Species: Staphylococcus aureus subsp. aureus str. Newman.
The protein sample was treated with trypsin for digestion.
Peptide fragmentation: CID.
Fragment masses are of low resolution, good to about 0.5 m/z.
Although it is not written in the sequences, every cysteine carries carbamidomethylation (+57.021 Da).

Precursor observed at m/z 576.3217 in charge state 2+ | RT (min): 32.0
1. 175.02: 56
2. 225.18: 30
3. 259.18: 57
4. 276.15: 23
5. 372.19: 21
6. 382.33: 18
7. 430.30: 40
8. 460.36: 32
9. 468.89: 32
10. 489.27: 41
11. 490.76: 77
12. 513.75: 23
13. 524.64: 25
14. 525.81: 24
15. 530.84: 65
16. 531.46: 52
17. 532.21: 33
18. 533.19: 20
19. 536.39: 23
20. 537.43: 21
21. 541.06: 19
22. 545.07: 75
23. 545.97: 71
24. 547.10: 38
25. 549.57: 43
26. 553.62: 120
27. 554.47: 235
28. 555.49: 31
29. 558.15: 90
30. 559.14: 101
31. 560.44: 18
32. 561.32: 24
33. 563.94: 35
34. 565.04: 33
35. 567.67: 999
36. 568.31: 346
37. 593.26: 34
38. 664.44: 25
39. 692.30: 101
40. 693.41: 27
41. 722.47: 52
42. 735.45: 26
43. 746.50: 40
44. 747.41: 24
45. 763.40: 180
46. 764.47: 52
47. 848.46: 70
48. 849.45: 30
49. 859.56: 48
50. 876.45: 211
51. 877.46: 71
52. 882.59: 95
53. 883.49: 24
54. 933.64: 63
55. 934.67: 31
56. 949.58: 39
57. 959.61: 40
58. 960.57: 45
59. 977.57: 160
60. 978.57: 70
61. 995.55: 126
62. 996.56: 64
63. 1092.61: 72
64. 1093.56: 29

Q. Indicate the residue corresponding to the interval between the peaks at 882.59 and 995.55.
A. The step is 112.96; leucine or isoleucine (L/I) has residue mass 113.08 and matches it.

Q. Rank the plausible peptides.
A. {"RICYVAITR": "firm"}

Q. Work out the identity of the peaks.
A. 567.67: parent-H2O(2+); 876.45: b7; 763.40: b6; 977.57: b8; 995.55: y8; 559.14: y5; 692.30: b5; 882.59: y7; 877.46: b7 isotope; 996.56: y8 isotope; 259.18: y2-NH3; 175.02: y1; 764.47: b6 isotope; 722.47: y6; 859.56: b7-NH3; 960.57: b8-NH3; 746.50: b6-NH3; 959.61: b8-H2O; 430.30: b3; 593.26: b4; 460.36: y4; 693.41: b5 isotope; 883.49: y7 isotope; 747.41: b6-NH3 isotope; 276.15: y2; 372.19: y3-NH3